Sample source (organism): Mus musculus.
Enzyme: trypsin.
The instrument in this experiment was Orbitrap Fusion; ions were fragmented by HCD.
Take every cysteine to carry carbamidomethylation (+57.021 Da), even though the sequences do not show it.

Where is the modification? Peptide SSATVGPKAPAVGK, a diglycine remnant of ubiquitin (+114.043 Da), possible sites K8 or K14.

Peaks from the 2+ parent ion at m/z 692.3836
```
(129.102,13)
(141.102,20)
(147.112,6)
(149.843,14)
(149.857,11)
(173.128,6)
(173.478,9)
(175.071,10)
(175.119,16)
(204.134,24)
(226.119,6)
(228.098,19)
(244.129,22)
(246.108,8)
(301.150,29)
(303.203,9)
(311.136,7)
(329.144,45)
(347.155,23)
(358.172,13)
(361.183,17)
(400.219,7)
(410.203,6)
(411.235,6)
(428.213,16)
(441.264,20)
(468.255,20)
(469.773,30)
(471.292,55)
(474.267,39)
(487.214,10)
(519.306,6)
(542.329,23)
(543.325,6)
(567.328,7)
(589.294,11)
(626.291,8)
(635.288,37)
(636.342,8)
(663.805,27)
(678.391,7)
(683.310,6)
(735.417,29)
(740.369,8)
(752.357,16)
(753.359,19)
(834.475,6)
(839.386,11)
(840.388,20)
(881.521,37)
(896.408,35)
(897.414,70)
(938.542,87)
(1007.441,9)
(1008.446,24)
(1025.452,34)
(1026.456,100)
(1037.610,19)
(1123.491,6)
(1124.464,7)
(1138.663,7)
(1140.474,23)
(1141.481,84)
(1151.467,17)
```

The residue carrying it is K8: SSATVGPK(gg)APAVGK. K8, not K14, is consistent with y2 at 204.134, y5 at 471.292 and y6 at 542.329.

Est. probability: 0.99
Fragment annotation:
* 129.102 = y1-18
* 147.112 = y1
* 175.071 = b2
* 204.134 = y2
* 228.098 = b3-18
* 246.108 = b3
* 303.203 = y3
* 329.144 = b4-18
* 347.155 = b4
* 411.235 = int(PK(gg)A)
* 428.213 = b5-18
* 441.264 = y8^2
* 468.255 = int(GPK(gg)A)
* 469.773 = y9^2
* 471.292 = y5
* 519.306 = y10^2
* 542.329 = y6
* 678.391 = int(PK(gg)APAV)
* 881.521 = y8
* 938.542 = y9
* 1037.610 = y10
* 1138.663 = y11